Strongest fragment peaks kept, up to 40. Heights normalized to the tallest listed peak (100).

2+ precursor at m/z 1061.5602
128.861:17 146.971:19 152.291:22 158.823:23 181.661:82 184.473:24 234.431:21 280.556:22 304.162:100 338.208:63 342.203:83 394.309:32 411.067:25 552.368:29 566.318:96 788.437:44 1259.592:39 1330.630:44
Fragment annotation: 304.162 [y2 +ER], 788.437 [y7], 1259.592 [y11], 1330.630 [y12 +A], 338.208 [b3 +(pyro)-QLL], 566.318 [b5 +LD], 342.203 [int LLD]
ID: (pyro)-QLLLDLLANNQDLAGKDER (90%)
Modified residues: cyclisation to pyroglutamate on the N-terminus; Calculated mass: 2121.1066 Da; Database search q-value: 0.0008; Source protein: VWA domain-containing protein (Rv2425c, P71923); Position in protein: 116-134; Protein's organism: Mycobacterium tuberculosis; Precursor neutral mass: 2121.106 Da

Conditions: Sample from Mycobacterium tuberculosis H37Rv. Enzymatic digestion was performed using trypsin. Mass spectrometer: Orbitrap Eclipse.